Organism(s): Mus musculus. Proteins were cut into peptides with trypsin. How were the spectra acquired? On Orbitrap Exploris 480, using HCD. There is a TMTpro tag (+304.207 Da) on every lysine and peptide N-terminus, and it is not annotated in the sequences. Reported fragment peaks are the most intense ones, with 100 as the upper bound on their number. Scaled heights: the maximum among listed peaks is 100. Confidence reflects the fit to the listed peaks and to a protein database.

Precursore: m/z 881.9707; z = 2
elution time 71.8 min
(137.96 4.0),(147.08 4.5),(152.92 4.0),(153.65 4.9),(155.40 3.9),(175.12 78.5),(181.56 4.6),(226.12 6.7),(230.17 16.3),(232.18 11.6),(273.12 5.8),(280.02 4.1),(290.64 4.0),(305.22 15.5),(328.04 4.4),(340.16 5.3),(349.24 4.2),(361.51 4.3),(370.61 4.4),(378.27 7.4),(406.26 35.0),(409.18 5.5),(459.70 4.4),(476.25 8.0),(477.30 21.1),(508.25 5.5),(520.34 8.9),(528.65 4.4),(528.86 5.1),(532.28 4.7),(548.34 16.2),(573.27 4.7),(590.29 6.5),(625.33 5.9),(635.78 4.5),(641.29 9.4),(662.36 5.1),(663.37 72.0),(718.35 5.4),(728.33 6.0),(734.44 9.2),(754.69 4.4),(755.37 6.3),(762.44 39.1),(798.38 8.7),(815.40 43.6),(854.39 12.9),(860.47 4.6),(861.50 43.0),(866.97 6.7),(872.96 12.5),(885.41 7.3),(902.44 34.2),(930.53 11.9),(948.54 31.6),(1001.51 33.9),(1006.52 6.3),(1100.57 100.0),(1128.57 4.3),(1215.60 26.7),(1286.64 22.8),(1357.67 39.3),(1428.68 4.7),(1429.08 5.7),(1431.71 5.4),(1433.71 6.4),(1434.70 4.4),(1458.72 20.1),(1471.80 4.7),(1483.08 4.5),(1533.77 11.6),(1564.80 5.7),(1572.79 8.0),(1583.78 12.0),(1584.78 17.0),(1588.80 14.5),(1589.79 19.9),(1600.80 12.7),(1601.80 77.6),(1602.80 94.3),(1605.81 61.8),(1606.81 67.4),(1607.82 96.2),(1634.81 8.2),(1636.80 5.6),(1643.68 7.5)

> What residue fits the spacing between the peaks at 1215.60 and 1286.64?
Gap 71.04: alanine (A), residue mass 71.04.

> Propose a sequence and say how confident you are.
* TAADVVSPGANSVDR (0.99)

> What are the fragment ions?
175.12 = y1, 476.25 = y4, 590.29 = y5, 718.35 = y7, 815.40 = y8, 902.44 = y9, 1001.51 = y10, 1100.57 = y11, 1215.60 = y12, 1286.64 = y13, 1357.67 = y14, 406.26 = b1, 477.30 = b2, 548.34 = b3, 663.37 = b4, 762.44 = b5, 861.50 = b6, 948.54 = b7, 273.12 = y2-NH3, 573.27 = y5-NH3, 798.38 = y8-NH3, 885.41 = y9-NH3, 930.53 = b7-H2O, 378.27 = a1, 520.34 = a3, 734.44 = a5, 872.96 = p-H2O 2+, 226.12 = int(PGA), 340.16 = int(PGAN), 305.22 = cleaved tag

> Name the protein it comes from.
OTU domain-containing protein 4 (Otud4, B2RRE7), residues 994 to 1008.